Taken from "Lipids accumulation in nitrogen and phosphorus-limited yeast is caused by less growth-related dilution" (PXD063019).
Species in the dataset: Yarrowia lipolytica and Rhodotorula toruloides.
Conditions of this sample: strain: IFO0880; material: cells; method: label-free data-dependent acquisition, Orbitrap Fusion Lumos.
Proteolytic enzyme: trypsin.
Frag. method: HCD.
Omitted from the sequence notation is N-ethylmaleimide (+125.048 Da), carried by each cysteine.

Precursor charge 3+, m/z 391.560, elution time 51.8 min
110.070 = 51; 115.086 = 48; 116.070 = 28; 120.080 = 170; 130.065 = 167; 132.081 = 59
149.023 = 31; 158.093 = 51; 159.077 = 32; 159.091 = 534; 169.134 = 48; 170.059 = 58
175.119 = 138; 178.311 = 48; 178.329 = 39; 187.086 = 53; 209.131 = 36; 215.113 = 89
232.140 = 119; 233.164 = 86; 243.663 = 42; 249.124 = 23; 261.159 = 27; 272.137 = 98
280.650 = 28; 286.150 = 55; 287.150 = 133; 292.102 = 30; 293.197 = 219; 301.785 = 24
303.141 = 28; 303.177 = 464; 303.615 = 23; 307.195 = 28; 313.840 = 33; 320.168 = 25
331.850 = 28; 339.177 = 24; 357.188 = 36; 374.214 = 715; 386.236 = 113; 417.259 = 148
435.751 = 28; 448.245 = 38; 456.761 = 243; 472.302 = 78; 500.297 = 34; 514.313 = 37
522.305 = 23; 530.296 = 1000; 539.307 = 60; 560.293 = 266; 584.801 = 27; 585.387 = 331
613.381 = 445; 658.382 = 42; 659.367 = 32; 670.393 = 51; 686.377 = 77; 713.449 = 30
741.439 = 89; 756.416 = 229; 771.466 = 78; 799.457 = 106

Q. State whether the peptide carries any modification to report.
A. None.

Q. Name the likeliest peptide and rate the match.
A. LFRPVWAAGR
Est. probability: 0.99

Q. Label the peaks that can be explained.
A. y1 +R = 175.12; y2 +G = 232.14; y3 +A = 303.18; y4 +A = 374.21; y5 +W = 560.29; y5 2+ = 280.65; y6 +V = 659.37; y7 +P = 756.42; y8 2+ +R = 456.76; y9 2+ +F = 530.30; b2 +LF = 261.16; b3 +R = 417.26; b3 2+ = 209.13; b4 +P = 514.31; b5 +V = 613.38; b5 2+ = 307.20; b6 +W = 799.46; b7 2+ +A = 435.75; y1-NH3 = 158.09; y2-NH3 = 215.11; y3-NH3 = 286.15; y4-NH3 = 357.19; y5-NH3 2+ = 272.14; y8-NH3 2+ = 448.25; a2 = 233.16; a5 = 585.39; a6 = 771.47; FRPV internal = 500.30; RPVW internal = 539.31; imm. F = 120.08; imm. W = 159.09

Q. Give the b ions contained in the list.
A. b2, b3, b4, b5, b6 and b7.

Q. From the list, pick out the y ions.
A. y1, y2, y3, y4, y5, y6, y7, y8 and y9.

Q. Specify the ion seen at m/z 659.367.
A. The signal at m/z 659.367 is annotated y6: the last 6 residues (VWAAGR), charge 1+.